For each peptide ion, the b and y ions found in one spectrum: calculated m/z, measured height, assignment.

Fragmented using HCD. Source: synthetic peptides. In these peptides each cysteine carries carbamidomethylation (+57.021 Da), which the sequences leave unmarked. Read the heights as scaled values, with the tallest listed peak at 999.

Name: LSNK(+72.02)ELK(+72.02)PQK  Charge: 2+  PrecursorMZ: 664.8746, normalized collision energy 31
147.113	131 y1
201.123	69 b2
275.171	63 y2
315.166	146 b3
372.224	999 y3
379.208	5 b6++
479.266	12 b7++
507.795	46 y7++
515.282	47 b4
564.817	26 y8++
572.340	264 y4
644.325	107 b5
685.424	189 y5
757.409	79 b6
814.467	217 y6
957.525	21 b7
1014.583	25 y7
1128.626	6 y8

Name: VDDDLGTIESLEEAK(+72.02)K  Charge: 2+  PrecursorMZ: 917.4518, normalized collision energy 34
147.113	672 y1
215.103	670 b2
330.130	232 b3
347.229	798 y2
418.266	625 y3
445.157	410 b4
547.309	337 y4
676.351	237 y5
876.467	389 y7
1005.510	863 y8
1118.594	507 y9
1276.663	999 y11

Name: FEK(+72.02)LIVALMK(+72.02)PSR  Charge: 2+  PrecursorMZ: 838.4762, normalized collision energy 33
175.119	193 y1
277.118	59 b2
359.204	263 y3
477.234	755 b3
559.320	163 y4
559.320	163 b9++
590.318	162 b4
690.360	253 y5
703.403	38 b5
803.444	352 y6
874.482	606 y7
973.550	999 y8
1086.634	774 y9
1199.718	418 y10
1399.834	108 y11

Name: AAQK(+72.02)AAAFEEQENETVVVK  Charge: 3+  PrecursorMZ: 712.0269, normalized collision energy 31
143.081	108 b2
147.113	493 y1
173.128	999 y3++
236.132	11 b4++
246.181	338 y2
342.687	25 b7++
345.250	414 y3
416.222	81 b8++
444.318	94 y4
471.256	194 b4
542.293	160 b5
545.264	18 b10++
545.366	245 y5
609.293	12 b11++
613.330	237 b6
674.408	69 y6
684.367	435 b7
761.375	31 y13++
788.451	399 y7
831.436	105 b8
845.881	25 b15++
917.494	201 y8
960.479	124 b9
1045.552	183 y9
1089.521	5 b10
1174.595	164 y10
1303.638	21 y11
1450.706	19 y12

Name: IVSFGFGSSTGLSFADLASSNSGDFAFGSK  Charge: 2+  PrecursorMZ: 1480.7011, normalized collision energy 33
213.160	200 b2
291.166	619 y3
438.235	684 y4
509.272	446 y5
656.340	506 y6
771.367	303 y7
915.421	433 y9
1029.464	294 y10
1203.528	999 y12
1274.565	363 y13
1807.813	360 y18

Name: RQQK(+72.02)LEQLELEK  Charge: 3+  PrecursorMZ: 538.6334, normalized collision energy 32
147.113	999 y1
276.155	283 y2
285.167	89 b2
307.174	600 b4++
316.187	34 y5++
363.716	4 b5++
389.239	341 y3
413.226	247 b3
492.267	91 b7++
518.282	262 y4
548.809	41 b8++
613.330	644 b9++
613.342	644 b4
631.366	208 y5
665.367	13 y10++
669.872	11 b10++
726.426	213 b5
734.394	21 b11++
759.425	499 y6
855.468	86 b6
888.467	350 y7
983.527	90 b7
1001.551	92 y8